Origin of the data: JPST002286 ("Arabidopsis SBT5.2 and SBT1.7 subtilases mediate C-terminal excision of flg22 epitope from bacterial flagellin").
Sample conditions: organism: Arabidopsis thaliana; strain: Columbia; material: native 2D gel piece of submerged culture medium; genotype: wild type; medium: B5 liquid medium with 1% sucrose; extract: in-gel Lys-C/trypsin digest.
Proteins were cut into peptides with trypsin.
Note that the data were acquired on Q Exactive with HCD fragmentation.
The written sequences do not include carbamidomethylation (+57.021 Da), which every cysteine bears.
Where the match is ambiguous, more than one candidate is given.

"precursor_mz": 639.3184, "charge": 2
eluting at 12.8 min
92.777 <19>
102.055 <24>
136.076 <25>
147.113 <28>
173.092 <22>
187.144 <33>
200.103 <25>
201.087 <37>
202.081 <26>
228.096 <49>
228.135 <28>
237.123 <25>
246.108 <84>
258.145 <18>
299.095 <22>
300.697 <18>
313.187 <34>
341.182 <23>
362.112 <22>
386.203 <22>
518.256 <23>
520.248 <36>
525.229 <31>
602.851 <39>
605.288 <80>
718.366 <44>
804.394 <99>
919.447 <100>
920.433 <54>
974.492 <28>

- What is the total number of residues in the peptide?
  Residues: 12.

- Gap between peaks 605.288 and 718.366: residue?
  With a residue mass of 113.084, leucine or isoleucine (L/I) matches the gap of 113.078.

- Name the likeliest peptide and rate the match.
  {"SGTLNSLSDQQK": 0.99}

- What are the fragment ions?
  y1 147.113 | y4 518.256 | y5 605.288 | y6 718.366 | y8 919.447 | b3 246.108 | y2-NH3 258.145 | y3-NH3 386.203 | b3-H2O 228.096 | b4-H2O 341.182 | internal NS 202.081 | internal LN 228.135

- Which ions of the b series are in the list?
  b3.

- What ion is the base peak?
  m/z: 919.447 | Ion: y8 | Description: the last 8 residues (NSLSDQQK), charge 1+

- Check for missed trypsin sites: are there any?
  It has none.

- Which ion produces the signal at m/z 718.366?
  The signal at m/z 718.366 is annotated y6: the last 6 residues (LSDQQK), charge 1+.